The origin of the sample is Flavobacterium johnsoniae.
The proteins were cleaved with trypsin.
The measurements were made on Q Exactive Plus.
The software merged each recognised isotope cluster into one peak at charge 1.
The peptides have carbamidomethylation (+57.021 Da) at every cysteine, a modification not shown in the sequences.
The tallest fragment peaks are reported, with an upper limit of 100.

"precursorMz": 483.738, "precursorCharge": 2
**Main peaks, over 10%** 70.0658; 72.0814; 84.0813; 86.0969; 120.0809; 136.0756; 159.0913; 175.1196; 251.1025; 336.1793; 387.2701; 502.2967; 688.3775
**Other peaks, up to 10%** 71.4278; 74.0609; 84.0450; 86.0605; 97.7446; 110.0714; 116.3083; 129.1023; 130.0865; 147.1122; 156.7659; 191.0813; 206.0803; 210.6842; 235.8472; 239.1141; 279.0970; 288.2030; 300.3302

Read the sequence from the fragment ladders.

With a charge of 2+, the precursor at m/z 483.738 amounts to 965.461 Da as a neutral molecule.

We read the y series from the C-terminus, starting from water plus a proton (19.018):
y1 175.1196: +156.1018 = R
y2 288.2030: +113.0834 = L/I
y3 387.2701: +99.0671 = V
y4 502.2967: +115.0266 = D
y5 688.3775: +186.0808 = W
Delta mass, final y ion to intact peptide (MH+): 278.09 = a gap, perhaps D + Y, or F + M, or M + M(+15.99)

Together the steps give [gap 278.09]WDVLR, with each open stretch written as its mass. L stands for leucine or isoleucine, which have the same mass.

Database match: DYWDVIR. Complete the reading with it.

278.09 Da is DY, whose residues add up to 278.090.
Whole peptide: calculated 965.461 Da, measured 965.461.

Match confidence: 99%
Matched peaks:
175.12	y1
288.20	y2
387.27	y3
502.30	y4
688.38	y5
279.10	b2
336.18	y5-NH3++
251.10	a2
72.08	imm(V)
86.10	imm(L/I)
136.08	imm(Y)
159.09	imm(W)